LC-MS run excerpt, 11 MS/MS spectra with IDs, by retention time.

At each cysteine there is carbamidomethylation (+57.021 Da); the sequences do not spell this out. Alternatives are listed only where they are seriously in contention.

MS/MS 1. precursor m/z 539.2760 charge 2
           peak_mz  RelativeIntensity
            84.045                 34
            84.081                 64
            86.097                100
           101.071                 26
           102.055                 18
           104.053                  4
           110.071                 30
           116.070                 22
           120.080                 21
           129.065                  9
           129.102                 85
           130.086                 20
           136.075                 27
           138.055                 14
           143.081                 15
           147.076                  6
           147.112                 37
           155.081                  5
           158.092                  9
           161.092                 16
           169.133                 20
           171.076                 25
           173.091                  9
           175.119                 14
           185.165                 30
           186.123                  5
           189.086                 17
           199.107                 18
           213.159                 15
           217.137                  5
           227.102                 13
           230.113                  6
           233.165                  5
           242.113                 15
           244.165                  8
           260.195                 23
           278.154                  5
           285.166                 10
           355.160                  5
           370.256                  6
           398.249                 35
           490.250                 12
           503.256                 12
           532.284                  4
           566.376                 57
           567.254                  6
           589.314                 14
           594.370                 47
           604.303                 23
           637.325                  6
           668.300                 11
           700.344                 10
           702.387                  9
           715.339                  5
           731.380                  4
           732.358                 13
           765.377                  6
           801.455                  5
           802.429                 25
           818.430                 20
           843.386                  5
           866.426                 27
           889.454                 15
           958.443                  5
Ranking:
#1 STATQVDDLK	99%
Elemental formula: C44H76N12O19
Intensity explained: 45%
Assigned peaks:
86.097 → immonium L/I
129.102 → y1-H2O
84.081 → immonium K-NH3
147.112 → y1
84.045 → immonium Q-NH3
101.071 → immonium Q
171.076 → b2-H2O
260.195 → y2
818.430 → y7
130.086 → y1-NH3
189.086 → b2
161.092 → a2
889.454 → y8
242.113 → b3-H2O
589.314 → y5
490.250 → y4
700.344 → y6-NH3

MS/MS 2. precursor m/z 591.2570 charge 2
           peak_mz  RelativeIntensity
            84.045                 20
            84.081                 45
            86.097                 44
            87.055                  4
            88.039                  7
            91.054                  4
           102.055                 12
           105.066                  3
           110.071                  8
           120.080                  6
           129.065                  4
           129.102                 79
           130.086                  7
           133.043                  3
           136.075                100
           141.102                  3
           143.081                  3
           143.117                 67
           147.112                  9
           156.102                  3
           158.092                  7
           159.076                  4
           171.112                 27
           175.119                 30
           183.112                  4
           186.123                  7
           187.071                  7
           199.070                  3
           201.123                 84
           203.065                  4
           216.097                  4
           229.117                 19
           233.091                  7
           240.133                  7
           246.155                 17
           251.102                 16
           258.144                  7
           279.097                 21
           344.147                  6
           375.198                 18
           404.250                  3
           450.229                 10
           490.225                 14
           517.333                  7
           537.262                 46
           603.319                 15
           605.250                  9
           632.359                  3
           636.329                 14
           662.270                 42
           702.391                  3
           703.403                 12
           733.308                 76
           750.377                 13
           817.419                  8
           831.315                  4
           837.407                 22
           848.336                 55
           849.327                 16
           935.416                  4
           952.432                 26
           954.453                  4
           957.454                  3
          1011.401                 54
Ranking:
#1 AVYDAGDDEAR	99%
Elemental formula: C48H72N14O21
Intensity explained: 51%
Protein match: hydroxyacid-oxoacid transhydrogenase (MEDL_51402, A0A8S3U136)
Location: 284-294
Organism: Mytilus edulis
Assigned peaks:
136.075 → immonium Y
733.308 → y7
143.117 → a2
848.336 → y8
1011.401 → y9
662.270 → y6
175.119 → y1
171.112 → b2
279.097 → int. YD
84.045 → immonium E-H2O
375.198 → y3
246.155 → y2
251.102 → int. YD-CO
490.225 → y4
102.055 → immonium E
605.250 → y5
158.092 → y1-NH3
187.071 → int. DA
88.039 → immonium D
129.065 → int. AG
159.076 → int. DA-CO
831.315 → y8-NH3

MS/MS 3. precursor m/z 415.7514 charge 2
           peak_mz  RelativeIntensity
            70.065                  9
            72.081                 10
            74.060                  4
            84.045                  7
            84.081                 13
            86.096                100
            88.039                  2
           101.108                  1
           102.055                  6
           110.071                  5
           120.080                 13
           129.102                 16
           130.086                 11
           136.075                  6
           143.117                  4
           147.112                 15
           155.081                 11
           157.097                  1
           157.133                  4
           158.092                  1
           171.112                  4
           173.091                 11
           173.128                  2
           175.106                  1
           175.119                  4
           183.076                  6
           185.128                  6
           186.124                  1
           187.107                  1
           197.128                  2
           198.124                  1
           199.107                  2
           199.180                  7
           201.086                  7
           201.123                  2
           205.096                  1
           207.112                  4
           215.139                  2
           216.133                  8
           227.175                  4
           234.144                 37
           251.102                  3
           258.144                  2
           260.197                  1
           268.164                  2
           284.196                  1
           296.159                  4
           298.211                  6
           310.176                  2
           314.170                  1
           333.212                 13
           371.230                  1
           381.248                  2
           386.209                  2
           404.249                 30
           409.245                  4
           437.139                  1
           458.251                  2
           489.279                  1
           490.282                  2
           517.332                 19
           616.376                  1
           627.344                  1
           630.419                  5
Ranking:
#1 EALLAVSK	99%
Elemental formula: C37H67N9O12
Intensity explained: 79%
Protein match: CAB39 (MEDL_61251, A0A8S3UV17)
Location: 20-27
Organism: Mytilus edulis
Assigned peaks:
86.096 → immonium L/I
234.144 → y2
404.249 → y4
517.332 → y5
129.102 → y1-H2O
147.112 → y1
333.212 → y3
84.081 → immonium K-NH3
173.091 → a2
130.086 → y1-NH3
72.081 → immonium V
216.133 → y2-H2O
201.086 → b2
199.180 → int. LL-CO
84.045 → immonium E-H2O
185.128 → int. AL
298.211 → int. ALL
183.076 → b2-H2O
102.055 → a1
630.419 → y6
227.175 → int. LL
157.133 → int. AL-CO
409.245 → b4-H2O
296.159 → b3-H2O
143.117 → int. AV-CO
171.112 → int. AV
258.144 → int. AVS
187.107 → int. VS
314.170 → b3
284.196 → int. LAV
371.230 → int. LAVS
101.108 → immonium K

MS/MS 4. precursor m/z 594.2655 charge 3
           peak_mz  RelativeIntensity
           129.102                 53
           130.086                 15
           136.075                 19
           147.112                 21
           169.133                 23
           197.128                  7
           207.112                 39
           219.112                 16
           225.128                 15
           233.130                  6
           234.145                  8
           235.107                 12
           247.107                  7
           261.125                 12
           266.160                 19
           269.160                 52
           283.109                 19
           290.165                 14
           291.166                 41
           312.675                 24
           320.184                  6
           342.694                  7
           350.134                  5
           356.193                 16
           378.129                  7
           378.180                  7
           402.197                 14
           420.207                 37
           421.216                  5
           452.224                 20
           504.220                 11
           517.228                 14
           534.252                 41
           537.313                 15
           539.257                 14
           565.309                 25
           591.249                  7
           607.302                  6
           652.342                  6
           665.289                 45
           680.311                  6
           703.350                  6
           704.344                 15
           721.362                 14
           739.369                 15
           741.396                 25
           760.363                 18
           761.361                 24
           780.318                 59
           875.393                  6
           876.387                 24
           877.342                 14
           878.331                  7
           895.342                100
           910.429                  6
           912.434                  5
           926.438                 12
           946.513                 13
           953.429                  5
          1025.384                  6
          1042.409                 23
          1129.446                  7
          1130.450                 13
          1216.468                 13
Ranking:
#1 HKDAISSFDDMNEGSK	99%
Elemental formula: C73H113N21O29S
Intensity explained: 59%
Protein match: oxoglutarate dehydrogenase (succinyl-transferring) (MEDL_47223, A0A8S3TLU8)
Location: 617-632
Organism: Mytilus edulis
Assigned peaks:
895.342 → y8
780.318 → y7
129.102 → y1-H2O
665.289 → y6
534.252 → y5
291.166 → y3
207.112 → int. SF-CO
420.207 → y4
565.309 → b5
1042.409 → y9
147.112 → y1
452.224 → b4
266.160 → b2
130.086 → y1-NH3
537.313 → a5
739.369 → b7
721.362 → b7-H2O
402.197 → y4-H2O
877.342 → y8-H2O
517.228 → y5-NH3
1216.468 → y11
235.107 → int. SF
234.145 → y2
1129.446 → y10
378.129 → int. FDD
652.342 → b6
1025.384 → y9-NH3
350.134 → int. SFD

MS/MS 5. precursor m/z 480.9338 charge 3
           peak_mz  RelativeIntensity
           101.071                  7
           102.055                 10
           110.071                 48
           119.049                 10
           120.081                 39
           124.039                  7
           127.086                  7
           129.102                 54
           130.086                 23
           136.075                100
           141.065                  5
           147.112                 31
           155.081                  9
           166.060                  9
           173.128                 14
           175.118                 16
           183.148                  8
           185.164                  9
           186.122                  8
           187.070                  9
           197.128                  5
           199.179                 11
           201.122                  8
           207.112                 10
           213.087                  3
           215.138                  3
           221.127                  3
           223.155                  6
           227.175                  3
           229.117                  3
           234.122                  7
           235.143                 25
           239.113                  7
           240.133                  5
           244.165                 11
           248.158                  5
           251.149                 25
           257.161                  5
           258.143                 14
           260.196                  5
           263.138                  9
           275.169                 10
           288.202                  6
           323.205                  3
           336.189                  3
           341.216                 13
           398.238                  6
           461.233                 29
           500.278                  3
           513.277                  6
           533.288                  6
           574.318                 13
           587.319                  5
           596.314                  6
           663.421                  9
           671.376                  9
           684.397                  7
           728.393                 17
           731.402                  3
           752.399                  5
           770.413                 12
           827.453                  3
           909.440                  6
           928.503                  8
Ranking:
#1 YVIHTVGPIGEQK	99%
Elemental formula: C66H105N17O19
Intensity explained: 69%
Protein match: MACROD (MEDL_42945, A0A8S3TII8)
Location: 216-228
Organism: Mytilus edulis
Assigned peaks:
136.075 → immonium Y
129.102 → y1-H2O
110.071 → immonium H
147.112 → y1
461.233 → y4
235.143 → a2
251.149 → int. IH
130.086 → y1-NH3
728.393 → y7
173.128 → int. TV-CO
258.143 → y2-NH3
574.318 → y5
770.413 → b7
275.169 → y2
102.055 → immonium E
671.376 → y6
155.081 → int. GP
263.138 → b2
187.070 → int. GE
928.503 → y9
201.122 → int. TV
239.113 → int. HT
101.071 → immonium Q
127.086 → int. GP-CO
596.314 → b5-H2O
533.288 → y10++
513.277 → b4
223.155 → int. IH-CO
752.399 → b7-H2O
257.161 → y2-H2O
827.453 → y8
336.189 → y6++

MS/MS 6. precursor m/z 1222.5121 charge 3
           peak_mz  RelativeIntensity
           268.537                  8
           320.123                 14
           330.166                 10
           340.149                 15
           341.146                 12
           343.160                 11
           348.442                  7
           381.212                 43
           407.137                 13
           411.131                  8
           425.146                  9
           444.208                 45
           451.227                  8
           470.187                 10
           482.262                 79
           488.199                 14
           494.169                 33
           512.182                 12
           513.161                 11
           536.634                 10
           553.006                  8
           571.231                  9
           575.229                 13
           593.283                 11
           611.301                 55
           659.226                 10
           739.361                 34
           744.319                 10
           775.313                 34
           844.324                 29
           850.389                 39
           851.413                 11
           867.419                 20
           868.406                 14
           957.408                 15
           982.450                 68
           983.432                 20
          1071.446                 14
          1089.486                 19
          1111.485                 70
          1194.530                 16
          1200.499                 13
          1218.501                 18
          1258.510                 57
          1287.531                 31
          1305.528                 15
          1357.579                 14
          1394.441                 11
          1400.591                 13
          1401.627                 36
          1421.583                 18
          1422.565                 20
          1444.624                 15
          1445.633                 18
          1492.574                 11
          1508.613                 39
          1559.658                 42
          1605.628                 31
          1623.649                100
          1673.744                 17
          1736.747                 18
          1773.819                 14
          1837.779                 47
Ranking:
#1 NLDTPSSSESAESISCYTIDSYM(+15.99)EDQQETFSK	99%
Elemental formula: C151H229N37O65S2
Intensity explained: 70%
Assigned peaks:
1623.649 → y13
482.262 → y4
1111.485 → y9
982.450 → y8
1258.510 → y10
611.301 → y5
1837.779 → y15
444.208 → b4
381.212 → y3
850.389 → y7-NH3
1508.613 → y12
739.361 → y6
1605.628 → y13-H2O
1287.531 → b13-H2O
867.419 → y7
1421.583 → y11
1445.633 → y12-CH4SO 13C
1218.501 → b12
1736.747 → y14
1194.530 → y10-CH4SO
1305.528 → b13
1444.624 → y12-CH4SO
1357.579 → y11-CH4SO
1071.446 → b11-H2O
488.199 → int. PSSSE
575.229 → int. PSSSES
1400.591 → b14-H2O
1200.499 → b12-H2O
407.137 → int. CYT-H2O
512.182 → int. SCYT
593.283 → y5-H2O
343.160 → b3
513.161 → int. DSYM(+15.99)
330.166 → int. LDT
425.146 → int. CYT
411.131 → int. SCY

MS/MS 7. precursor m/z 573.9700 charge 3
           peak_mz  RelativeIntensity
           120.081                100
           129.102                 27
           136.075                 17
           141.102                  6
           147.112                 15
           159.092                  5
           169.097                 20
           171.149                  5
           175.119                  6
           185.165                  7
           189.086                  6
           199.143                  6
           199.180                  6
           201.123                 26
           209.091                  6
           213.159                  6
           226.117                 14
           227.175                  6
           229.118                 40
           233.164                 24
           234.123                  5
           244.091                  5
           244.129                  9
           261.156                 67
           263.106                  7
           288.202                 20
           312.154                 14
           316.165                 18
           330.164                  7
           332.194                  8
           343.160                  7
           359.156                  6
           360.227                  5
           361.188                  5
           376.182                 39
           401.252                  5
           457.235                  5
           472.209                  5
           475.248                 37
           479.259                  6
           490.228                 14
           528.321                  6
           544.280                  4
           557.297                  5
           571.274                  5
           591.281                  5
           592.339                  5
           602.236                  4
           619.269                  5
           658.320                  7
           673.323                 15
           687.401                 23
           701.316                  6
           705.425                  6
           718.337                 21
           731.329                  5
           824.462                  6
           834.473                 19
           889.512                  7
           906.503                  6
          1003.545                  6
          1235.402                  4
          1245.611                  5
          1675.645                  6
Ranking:
#1 VEVENFPAFIVVDNK	99%
Elemental formula: C80H122N18O24
Intensity explained: 68%
Assigned peaks:
120.081 → immonium F
261.156 → y2
229.118 → b2
376.182 → y3
475.248 → y4
129.102 → y1-H2O
201.123 → a2
687.401 → y6
718.337 → b6
169.097 → int. PA
834.473 → y7
316.165 → int. FPA
147.112 → y1
490.228 → int. VENF
244.129 → y2-NH3
332.194 → int. AFI
343.160 → int. VEN
185.165 → int. IV-CO
199.143 → int. VV
701.316 → b6-NH3
359.156 → y3-NH3
141.102 → int. PA-CO
213.159 → int. IV
571.274 → b5
457.235 → b4
557.297 → y5-NH3
171.149 → int. VV-CO
244.091 → int. EN
360.227 → int. FIV

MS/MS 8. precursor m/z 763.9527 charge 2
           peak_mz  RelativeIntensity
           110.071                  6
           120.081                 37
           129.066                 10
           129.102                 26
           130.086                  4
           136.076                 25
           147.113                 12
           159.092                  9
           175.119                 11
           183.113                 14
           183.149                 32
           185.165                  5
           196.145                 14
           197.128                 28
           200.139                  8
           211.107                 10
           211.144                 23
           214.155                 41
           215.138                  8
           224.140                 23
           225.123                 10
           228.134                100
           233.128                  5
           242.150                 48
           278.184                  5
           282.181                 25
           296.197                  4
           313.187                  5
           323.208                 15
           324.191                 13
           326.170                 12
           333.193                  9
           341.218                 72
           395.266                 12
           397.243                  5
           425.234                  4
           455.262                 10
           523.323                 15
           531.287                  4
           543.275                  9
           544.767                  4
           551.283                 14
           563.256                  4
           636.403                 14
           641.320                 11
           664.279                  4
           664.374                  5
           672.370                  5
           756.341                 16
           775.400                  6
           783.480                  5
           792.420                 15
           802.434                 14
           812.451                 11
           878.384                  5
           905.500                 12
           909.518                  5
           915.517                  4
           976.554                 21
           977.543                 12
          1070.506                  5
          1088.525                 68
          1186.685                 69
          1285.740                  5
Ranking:
#1 QLVPIAIQLFQEK	99%
Elemental formula: C72H119N17O19
Intensity explained: 49%
Protein match: ALOX5 (MEDL_18743, A0A8S3RGS5)
Location: 174-186
Organism: Mytilus edulis
Assigned peaks:
341.218 → b3
1186.685 → y10
242.150 → b2
214.155 → a2
120.081 → immonium F
129.102 → y1-H2O
282.181 → int. PIA
224.140 → b2-H2O
976.554 → y8
523.323 → int. PIAIQ
792.420 → y6
323.208 → b3-H2O
636.403 → int. PIAIQL
551.283 → y4
324.191 → b3-NH3
147.113 → y1
395.266 → int. PIAI
905.500 → y7
225.123 → b2-NH3
775.400 → y6-NH3
664.374 → y5
313.187 → int. AIQ
1285.740 → y11
130.086 → y1-NH3

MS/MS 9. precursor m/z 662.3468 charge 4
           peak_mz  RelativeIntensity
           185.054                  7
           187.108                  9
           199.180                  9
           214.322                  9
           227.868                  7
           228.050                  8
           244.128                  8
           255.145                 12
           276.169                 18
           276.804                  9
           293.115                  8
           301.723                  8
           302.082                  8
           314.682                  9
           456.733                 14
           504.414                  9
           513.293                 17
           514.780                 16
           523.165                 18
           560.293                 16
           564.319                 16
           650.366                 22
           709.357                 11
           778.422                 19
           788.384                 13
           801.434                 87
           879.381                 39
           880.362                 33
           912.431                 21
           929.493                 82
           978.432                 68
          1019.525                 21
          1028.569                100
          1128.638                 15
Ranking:
#1 DDYELKDVIGAGATAVVQGAICKPR	90%
Elemental formula: C114H188N32O38S
Intensity explained: 68%
Protein match: non-specific serine/threonine protein kinase (MEDL_63647, A0A8S3V6C4)
Location: 21-45
Organism: Mytilus edulis
Assigned peaks:
1028.569 → y9
801.434 → y7
929.493 → y8
978.432 → b8
879.381 → b7
650.366 → y12++
778.422 → y16++
523.165 → b4
564.319 → y10++
560.293 → y4
514.780 → y9++
456.733 → y8-NH3++
255.145 → y2-NH3
244.128 → int. KD

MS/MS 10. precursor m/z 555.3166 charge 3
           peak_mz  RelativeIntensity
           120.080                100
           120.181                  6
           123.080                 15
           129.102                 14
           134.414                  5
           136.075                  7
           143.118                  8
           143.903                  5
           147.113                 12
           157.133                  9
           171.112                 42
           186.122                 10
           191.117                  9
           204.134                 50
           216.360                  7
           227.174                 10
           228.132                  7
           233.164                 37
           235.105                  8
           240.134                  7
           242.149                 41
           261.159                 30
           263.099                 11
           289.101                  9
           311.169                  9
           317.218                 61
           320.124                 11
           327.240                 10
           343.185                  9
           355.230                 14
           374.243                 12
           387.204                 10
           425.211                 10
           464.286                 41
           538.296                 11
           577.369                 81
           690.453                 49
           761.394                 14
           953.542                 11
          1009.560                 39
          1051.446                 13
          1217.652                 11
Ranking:
#1 VAAINSVGDFILFLGK	99%
Elemental formula: C79H126N18O21
Intensity explained: 80%
Protein match: Choline transporter-like protein (MEDL_39731, A0A8S3TC62)
Location: 525-540
Organism: Mytilus edulis
Assigned peaks:
120.080 → immonium F
577.369 → y5
317.218 → y3
204.134 → y2
690.453 → y6
171.112 → b2
464.286 → y4
242.149 → b3
1009.560 → y9
233.164 → int. FI-CO
261.159 → int. FI
129.102 → y1-H2O
355.230 → b4
147.113 → y1
374.243 → int. FIL
538.296 → b6-H2O
263.099 → int. DF
320.124 → int. GDF
227.174 → int. IL
186.122 → y2-H2O
327.240 → a4
143.118 → a2
228.132 → int. IN

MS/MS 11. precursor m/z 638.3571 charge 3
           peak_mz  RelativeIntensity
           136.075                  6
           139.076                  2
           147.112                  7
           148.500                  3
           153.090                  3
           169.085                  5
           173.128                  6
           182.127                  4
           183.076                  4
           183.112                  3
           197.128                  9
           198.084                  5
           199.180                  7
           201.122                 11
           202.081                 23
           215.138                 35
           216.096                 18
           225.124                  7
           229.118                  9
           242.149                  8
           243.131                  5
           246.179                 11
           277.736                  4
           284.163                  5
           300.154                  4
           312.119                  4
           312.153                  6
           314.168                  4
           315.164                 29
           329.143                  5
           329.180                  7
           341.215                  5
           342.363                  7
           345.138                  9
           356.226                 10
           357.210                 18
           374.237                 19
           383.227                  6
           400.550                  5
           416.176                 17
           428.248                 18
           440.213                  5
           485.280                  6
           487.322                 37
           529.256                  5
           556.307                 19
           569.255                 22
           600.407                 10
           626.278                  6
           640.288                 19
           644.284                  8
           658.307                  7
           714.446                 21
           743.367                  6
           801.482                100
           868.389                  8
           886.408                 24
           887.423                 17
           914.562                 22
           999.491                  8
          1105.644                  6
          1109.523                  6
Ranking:
#1 EISQEALDLISNLLQVK	99%
Elemental formula: C84H145N21O29
Intensity explained: 79%
Protein match: Serine/threonine-protein kinase (MEDL_68770, A0A8S3VJV4)
Location: 741-757
Organism: Mytilus edulis
Assigned peaks:
801.482 → y7
487.322 → y4
215.138 → a2
315.164 → int. ISN
886.408 → b8
202.081 → int. SN
569.255 → b5-H2O
914.562 → y8
714.446 → y6
640.288 → b6-H2O
374.237 → y3
216.096 → int. SQ
428.248 → int. LISN
357.210 → y3-NH3
416.176 → int. SQEA
246.179 → y2
201.122 → int. IS
600.407 → y5
356.226 → y3-H2O
345.138 → int. SQE
229.118 → int. LD
868.389 → b8-H2O
999.491 → b9
242.149 → int. LQ
147.112 → y1
225.124 → b2-H2O
658.307 → b6
329.180 → int. ISQ
312.153 → b3-H2O
173.128 → int. IS-CO
440.213 → b4-H2O
243.131 → b2
198.084 → int. SQ-H2O
341.215 → int. NLL
329.143 → int. QEA
314.168 → int. EAL
300.154 → int. ALD
183.112 → int. IS-H2O

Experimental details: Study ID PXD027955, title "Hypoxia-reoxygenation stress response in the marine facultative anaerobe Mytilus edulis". Organism(s): Mytilus edulis. The study tests how isolated mitochondria of the blue mussel respond to acute hypoxia-reoxygenation stress (10 min anoxia then 15 min reoxygenation) compared with normoxic controls. Enriched mitochondrial phosphoproteins were analysed by label-free LC-MS/MS in five biological replicates per condition. Conditions of this sample: material: digestive gland mitochondria; extract: phosphoprotein enrichment; treatment: normoxic control. The digesting enzyme was trypsin. MS instrument: Q Exactive.